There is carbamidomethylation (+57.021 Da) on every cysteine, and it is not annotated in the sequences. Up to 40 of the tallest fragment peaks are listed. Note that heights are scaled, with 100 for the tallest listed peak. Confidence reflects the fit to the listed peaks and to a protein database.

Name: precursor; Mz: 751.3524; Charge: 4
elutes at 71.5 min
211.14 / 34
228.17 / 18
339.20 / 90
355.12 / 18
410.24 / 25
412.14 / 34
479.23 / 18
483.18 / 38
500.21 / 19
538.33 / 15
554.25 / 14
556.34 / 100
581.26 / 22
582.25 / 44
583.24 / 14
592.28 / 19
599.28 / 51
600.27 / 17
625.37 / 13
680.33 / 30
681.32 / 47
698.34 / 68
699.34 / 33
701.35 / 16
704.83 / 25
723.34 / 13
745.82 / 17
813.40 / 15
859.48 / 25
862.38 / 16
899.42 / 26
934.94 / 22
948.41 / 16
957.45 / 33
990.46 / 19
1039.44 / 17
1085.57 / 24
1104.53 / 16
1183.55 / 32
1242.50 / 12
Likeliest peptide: QENGAVVPLQAGDGEEGPAPEPHS[Phospho]PPSKK
Est. probability: 85%
Other contenders: none of these (prob. 15%)
Formula: C125H197N36O48P
Share of listed intensity explained: 84%
Observed mass: 3001.380 Da
Order not shown by the fragments: Q1-A5, P8-A11, G12-D13, G14-E16, G17-A19, P20-E21, P22-H23, P25-K29
Matched peaks: 211.14 = internal PL; 339.20 = internal PLQ; 355.12 = b3-NH3; 410.24 = internal PLQA; 412.14 = b4-NH3; 479.23 = y8 2+; 483.18 = b5-NH3; 500.21 = b5; 538.33 = y5-H2O; 556.34 = y5; 581.26 = b6-H2O; 582.25 = b6-NH3; 592.28 = y10 2+; 599.28 = b6; 625.37 = y6-H3PO4; 680.33 = b7-H2O; 681.32 = b7-NH3; 698.34 = b7; 704.83 = y13 2+; 723.34 = y6; 813.40 = y16-H3PO4 2+; 859.48 = y8-H3PO4; 862.38 = y16 2+; 899.42 = y18-H3PO4 2+; 934.94 = y19-H3PO4 2+; 948.41 = y18 2+; 957.45 = y8; 1039.44 = y20-NH3 2+; 1085.57 = y10-H3PO4; 1183.55 = y10

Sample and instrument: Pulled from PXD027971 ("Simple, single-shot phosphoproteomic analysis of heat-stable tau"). Species in the dataset: Macaca mulatta and Rattus norvegicus. Sample details: material: dorsolateral prefrontal cortex; time: 7 years of age; age group: young; extract: heat-stable fraction, TiO2 phosphopeptide enrichment. Proteolysis was carried out with trypsin. Acquisition was done on Q Exactive.